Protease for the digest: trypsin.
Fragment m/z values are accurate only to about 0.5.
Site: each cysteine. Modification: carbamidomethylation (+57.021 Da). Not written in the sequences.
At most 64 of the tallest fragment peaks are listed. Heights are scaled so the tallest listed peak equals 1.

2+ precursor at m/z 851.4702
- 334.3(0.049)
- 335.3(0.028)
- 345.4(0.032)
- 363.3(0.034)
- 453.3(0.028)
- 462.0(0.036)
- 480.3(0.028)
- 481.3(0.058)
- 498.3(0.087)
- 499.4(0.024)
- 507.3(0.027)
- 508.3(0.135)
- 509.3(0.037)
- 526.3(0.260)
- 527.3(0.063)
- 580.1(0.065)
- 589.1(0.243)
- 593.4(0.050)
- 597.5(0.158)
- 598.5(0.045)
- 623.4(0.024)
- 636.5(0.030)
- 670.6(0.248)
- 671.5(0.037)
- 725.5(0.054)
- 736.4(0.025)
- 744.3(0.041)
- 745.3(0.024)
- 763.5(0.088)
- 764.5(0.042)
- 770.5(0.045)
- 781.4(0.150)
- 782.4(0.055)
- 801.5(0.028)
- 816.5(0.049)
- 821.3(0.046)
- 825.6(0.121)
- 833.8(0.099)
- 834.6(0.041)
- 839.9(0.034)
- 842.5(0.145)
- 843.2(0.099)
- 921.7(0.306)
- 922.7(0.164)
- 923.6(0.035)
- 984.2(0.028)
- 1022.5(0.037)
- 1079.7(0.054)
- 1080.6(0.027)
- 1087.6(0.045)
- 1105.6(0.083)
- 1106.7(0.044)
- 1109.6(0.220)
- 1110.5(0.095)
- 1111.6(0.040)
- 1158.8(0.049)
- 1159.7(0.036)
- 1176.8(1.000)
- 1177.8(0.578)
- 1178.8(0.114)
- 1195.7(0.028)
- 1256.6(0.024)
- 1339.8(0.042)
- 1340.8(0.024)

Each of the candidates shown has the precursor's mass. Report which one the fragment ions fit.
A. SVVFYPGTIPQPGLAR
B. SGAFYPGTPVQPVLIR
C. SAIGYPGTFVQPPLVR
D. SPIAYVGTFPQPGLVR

SGAFYPGTPVQPVLIR, option B. In terms of matched b and y ions, the counts are 1 for A, 15 for B, 1 for C and 1 for D.

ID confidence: almost certain, 99%
Annotated peaks:
363.3: b4
498.3: a5
508.3: b5-H2O
526.3: b5
527.3: b5 M+1
589.1: y11(2+)
597.5: y5
598.5: y5 M+1
623.4: b6
670.6: y12(2+)
725.5: y6
763.5: b8-H2O
764.5: b8-H2O M+1
781.4: b8
782.4: b8 M+1
842.5: precursor-H2O(2+)
921.7: y8
922.7: y8 M+1
1079.7: y10
1080.6: y10 M+1
1087.6: b11-H2O
1105.6: b11
1106.7: b11 M+1
1158.8: y11-H2O
1176.8: y11
1177.8: y11 M+1
1339.8: y12
1340.8: y12 M+1